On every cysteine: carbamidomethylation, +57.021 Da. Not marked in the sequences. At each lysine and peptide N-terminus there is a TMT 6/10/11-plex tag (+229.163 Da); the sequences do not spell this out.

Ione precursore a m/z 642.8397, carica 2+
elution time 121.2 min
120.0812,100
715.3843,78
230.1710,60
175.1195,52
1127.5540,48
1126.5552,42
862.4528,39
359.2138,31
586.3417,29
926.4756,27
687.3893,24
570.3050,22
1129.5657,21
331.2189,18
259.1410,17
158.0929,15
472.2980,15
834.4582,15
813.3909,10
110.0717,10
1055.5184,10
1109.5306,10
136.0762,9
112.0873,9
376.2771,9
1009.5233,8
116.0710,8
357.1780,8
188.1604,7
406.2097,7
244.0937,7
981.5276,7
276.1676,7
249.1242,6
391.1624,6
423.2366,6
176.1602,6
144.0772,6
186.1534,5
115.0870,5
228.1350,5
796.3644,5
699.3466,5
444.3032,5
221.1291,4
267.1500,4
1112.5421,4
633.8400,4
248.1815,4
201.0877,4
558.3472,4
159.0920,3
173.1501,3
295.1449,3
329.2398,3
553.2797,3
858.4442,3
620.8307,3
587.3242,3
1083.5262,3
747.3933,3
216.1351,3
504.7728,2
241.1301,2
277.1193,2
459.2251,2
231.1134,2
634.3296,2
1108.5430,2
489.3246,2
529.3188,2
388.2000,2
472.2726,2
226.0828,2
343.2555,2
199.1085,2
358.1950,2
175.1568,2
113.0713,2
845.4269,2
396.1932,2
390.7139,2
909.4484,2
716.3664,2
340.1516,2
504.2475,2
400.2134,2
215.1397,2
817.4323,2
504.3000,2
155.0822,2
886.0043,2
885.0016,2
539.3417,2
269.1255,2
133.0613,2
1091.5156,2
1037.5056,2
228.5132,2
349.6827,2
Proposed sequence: ELNEFFTR
Certainty: 99%
Alternative assignments: none in contention
PTMs: only the fixed ones; Elemental formula: C56[13C]4H90N13[15N]O17; Monoisotopic mass: 1283.6713 Da; Error: -5.0 ppm; Share of listed intensity explained: 70%; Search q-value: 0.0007; From protein: Small ribosomal subunit protein uS3 (RPS3, P05750); Residues: 20-27; Protein's organism: Saccharomyces cerevisiae; Measured neutral mass: 1283.665 Da; Cleavage: one end was not made by the enzyme; Residues whose order the peaks leave open: none
Peak labels: 112.0873 -> immonium R-NH3 | 120.0812 -> immonium F | 158.0929 -> y1-NH3 | 175.1195 -> y1 | 221.1291 -> FT-CO internal | 226.0828 -> NE-H2O internal | 228.1350 -> LN internal | 230.1710 -> whole tag | 231.1134 -> FT-H2O internal | 244.0937 -> NE internal | 249.1242 -> FT internal | 259.1410 -> y2-NH3 | 267.1500 -> FF-CO internal | 276.1676 -> y2 | 277.1193 -> EF internal | 295.1449 -> FF internal | 331.2189 -> a1 | 357.1780 -> LNE internal | 359.2138 -> b1 | 391.1624 -> NEF internal | 396.1932 -> FFT internal | 406.2097 -> y3-NH3 | 423.2366 -> y3 | 444.3032 -> a2 | 472.2980 -> b2 | 504.2475 -> LNEF internal | 553.2797 -> y4-NH3 | 558.3472 -> a3 | 570.3050 -> y4 | 586.3417 -> b3 | 633.8400 -> prec-H2O²⁺ | 634.3296 -> prec-NH3²⁺ | 687.3893 -> a4 | 699.3466 -> y5 | 715.3843 -> b4 | 796.3644 -> y6-NH3 | 813.3909 -> y6 | 834.4582 -> a5 | 845.4269 -> b5-NH3 | 862.4528 -> b5 | 909.4484 -> y7-NH3 | 926.4756 -> y7 | 981.5276 -> a6 | 1009.5233 -> b6

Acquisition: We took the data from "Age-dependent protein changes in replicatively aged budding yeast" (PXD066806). Species: Saccharomyces cerevisiae. Experimental condition: strain: BY4743 (diploid); material: isolated nuclei. Enzymatic digestion was performed using trypsin. MS instrument: Q Exactive.